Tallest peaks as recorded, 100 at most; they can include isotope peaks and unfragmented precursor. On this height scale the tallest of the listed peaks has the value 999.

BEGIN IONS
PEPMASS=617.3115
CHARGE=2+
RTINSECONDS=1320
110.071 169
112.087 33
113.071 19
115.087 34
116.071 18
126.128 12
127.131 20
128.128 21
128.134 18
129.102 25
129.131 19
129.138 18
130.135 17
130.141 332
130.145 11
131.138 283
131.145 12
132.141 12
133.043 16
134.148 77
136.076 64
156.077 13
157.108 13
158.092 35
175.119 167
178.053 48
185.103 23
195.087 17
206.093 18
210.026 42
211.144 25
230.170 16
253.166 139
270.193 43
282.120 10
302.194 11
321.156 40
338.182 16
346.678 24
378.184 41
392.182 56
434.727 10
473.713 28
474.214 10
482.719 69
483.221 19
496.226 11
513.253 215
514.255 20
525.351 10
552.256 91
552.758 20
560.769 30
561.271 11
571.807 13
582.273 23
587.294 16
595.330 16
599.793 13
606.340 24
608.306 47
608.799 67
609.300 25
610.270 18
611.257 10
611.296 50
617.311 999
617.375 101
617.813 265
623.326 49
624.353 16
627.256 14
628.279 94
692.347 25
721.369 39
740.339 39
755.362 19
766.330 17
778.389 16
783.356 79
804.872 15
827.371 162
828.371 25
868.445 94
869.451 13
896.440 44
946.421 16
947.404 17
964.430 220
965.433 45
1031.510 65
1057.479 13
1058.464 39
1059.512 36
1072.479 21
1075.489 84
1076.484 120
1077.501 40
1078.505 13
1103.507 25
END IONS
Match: IRHSEC[+57.0215]IYR
ID confidence: 0.99
Modifications: carbamidomethylation on C6
Intensity explained: 75%
Backbone bonds with an ion: 8 of 8
Marked peaks: {"110.071": "H immonium", "112.087": "R-NH3 immonium", "126.128": "reporter", "127.131": "reporter", "128.128": "reporter", "128.134": "reporter", "129.131": "reporter", "129.138": "reporter", "130.135": "reporter", "130.141": "reporter", "130.145": "reporter", "131.138": "reporter", "131.145": "reporter", "132.141": "reporter", "133.043": "C(cam) immonium", "134.148": "reporter", "136.076": "Y immonium", "157.108": "y1-H2O", "158.092": "y1-NH3", "175.119": "y1", "253.166": "b2-NH3", "270.193": "b2", "321.156": "y2-NH3", "338.182": "y2", "392.182": "b6^2", "473.713": "y7-H2O^2", "474.214": "y7-H2O^2 iso1", "482.719": "y7^2", "483.221": "y7^2 iso1", "552.256": "y8-NH3^2", "552.758": "y8-NH3^2 iso1", "560.769": "y8^2", "561.271": "y8^2 iso1", "595.330": "a5", "608.306": "parent-H2O^2", "608.799": "parent-NH3^2", "609.300": "parent-NH3^2 iso1", "611.296": "y4", "617.311": "parent^2", "617.813": "parent^2 iso1", "623.326": "b5", "740.339": "y5", "755.362": "a6", "766.330": "b6-NH3", "783.356": "b6", "827.371": "y6", "828.371": "y6 iso1", "868.445": "a7", "869.451": "a7 iso1", "896.440": "b7", "946.421": "y7-H2O", "947.404": "y7-NH3", "964.430": "y7", "965.433": "y7 iso1", "1031.510": "a8", "1059.512": "b8", "1103.507": "y8-NH3"}

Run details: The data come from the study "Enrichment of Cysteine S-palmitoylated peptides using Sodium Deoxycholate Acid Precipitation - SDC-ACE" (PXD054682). Species listed for the study: Acyrthosiphon pisum and Mus musculus. Peptides were produced with trypsin as the protease. The peptide ions were fragmented by HCD.